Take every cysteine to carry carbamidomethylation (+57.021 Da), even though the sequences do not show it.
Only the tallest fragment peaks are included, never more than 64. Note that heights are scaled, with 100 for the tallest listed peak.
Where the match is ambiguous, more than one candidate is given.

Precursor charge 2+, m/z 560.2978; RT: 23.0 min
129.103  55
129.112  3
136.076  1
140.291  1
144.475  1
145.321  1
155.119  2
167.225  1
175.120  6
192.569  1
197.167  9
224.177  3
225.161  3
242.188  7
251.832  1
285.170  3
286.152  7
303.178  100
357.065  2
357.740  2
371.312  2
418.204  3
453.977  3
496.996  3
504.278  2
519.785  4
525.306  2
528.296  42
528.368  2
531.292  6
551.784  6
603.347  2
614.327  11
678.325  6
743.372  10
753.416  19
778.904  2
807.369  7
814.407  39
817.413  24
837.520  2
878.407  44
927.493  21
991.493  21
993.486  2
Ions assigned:
175.120: y1
303.178: y2
418.204: y3
531.292: y4
678.325: y5
807.369: y6
878.407: y7
991.493: y8
242.188: b2
817.413: b7
285.170: y2-H2O
286.152: y2-NH3
614.327: y5-CH4SO
743.372: y6-CH4SO
814.407: y7-CH4SO
927.493: y8-CH4SO
224.177: b2-H2O
225.161: b2-NH3
525.306: b5-CH4SO
753.416: b7-CH4SO
528.296: precursor-CH4SO++
551.784: precursor-NH3++
Peptide call: KLAEM[+15.9949]LDQR
Estimated probability: 99%
Mods: oxidation on M5
Molecular formula: C46H82N14O16S
Explained intensity: 79%
From protein: E3 ubiquitin-protein ligase BRE1A (RNF20, Q5VTR2)
Position in protein: 57-65
Taxon: Homo sapiens
Precursor neutral mass: 1118.581 Da

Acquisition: The sample was taken from Homo sapiens. Digest: trypsin. Fragmentation was carried out by HCD.